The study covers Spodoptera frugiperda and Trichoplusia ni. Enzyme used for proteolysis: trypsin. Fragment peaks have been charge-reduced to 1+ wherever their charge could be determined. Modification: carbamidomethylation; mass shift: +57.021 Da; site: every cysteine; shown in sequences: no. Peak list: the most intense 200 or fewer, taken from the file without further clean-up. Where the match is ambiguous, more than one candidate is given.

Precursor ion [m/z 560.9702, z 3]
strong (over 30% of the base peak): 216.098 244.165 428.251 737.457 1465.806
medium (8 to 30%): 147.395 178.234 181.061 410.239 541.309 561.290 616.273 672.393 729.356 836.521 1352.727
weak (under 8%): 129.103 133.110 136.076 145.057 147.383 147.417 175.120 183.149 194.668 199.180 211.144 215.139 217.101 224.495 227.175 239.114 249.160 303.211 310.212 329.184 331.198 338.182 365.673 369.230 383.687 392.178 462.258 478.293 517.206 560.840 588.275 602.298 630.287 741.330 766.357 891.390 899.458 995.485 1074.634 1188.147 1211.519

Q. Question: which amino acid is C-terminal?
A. K = lysine.

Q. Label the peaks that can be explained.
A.
y2 +PK	244.165
y3 +S	331.198
y4 +P	428.251
y7 +PLV	737.457
y7++	369.230
y8 +V	836.521
y10 +TH	1074.634
y12 +YD	1352.727
y13 +L	1465.806
b2 +SQ	216.098
b3 +L	329.184
y1-H2O	129.103
y4-H2O	410.239
y9-H2O++	478.293
int PL-CO	183.149
int PL	211.144
int TH	239.114
int VPL	310.212
int THV	338.182
int YDTH	517.206
Y immonium	136.076
b2 isotope	217.101

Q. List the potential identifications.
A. SQLYDTHVPLVPSPK
Certainty: near certain

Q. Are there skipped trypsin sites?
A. None were missed.

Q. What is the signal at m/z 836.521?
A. At m/z 836.521 the ion is y8, which denotes the last 8 residues (VPLVPSPK), charge 1+.

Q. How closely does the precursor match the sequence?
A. The theoretical value, m/z 560.9700, yields a relative error of +0.3 ppm.

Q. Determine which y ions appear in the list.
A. y2, y3, y4, y7, y8, y10, y12 and y13.